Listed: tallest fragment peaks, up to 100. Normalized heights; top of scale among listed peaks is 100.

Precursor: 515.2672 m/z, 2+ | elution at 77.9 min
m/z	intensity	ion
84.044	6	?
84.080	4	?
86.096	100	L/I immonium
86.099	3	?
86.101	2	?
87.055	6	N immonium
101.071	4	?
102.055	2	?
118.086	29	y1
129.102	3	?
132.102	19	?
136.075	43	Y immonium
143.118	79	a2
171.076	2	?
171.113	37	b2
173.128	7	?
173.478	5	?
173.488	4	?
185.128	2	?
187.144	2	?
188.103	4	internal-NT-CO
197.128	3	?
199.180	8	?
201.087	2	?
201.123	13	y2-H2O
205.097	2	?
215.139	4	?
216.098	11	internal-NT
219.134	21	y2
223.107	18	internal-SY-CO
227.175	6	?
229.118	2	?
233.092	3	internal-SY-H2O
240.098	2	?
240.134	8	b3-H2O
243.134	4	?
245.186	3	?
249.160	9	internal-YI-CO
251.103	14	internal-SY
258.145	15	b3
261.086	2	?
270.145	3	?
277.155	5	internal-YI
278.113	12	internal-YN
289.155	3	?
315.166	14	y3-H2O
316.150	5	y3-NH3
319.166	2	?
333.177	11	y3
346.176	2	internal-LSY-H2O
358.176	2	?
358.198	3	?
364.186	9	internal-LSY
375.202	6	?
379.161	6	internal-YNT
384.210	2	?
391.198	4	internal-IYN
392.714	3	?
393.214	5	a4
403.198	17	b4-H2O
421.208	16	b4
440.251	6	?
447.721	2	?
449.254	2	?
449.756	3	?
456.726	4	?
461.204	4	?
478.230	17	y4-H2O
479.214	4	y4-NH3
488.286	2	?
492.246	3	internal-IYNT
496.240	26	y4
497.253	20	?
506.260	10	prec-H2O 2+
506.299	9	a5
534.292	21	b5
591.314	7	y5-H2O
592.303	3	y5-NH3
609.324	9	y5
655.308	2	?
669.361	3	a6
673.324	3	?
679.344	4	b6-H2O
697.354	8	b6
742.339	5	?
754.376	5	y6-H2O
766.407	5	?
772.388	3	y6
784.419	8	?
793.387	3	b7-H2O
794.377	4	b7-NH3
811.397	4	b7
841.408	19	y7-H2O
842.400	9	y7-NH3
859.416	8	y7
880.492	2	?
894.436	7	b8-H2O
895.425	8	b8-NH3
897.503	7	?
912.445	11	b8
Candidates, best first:
1) GLSYIYNTV: confident
Theoretical neutral mass: 1028.5179 Da; Intensity explained: 78%; Bonds covered: 7 of 8; Taxon: Homo sapiens; Neutral mass: 1028.520 Da; Order taken from the database: G1-L2

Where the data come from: Sampled organism(s): Homo sapiens. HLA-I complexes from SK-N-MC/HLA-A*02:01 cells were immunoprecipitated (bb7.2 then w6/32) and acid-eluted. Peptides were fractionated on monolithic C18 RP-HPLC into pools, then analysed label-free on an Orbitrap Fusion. The sample: run type: fraction series; strain: SK-N-MC expressing HLA-A*02:01; material: cells; health: Ewing sarcoma; treatment: interferon gamma; dose: 100 IU/mL; time: 24 h; extract: HLA class I peptides (bb7.2 immunoprecipitation); fraction: 2. No protease was used to prepare these peptides. Mass spectrometer Orbitrap Fusion, fragmentation HCD.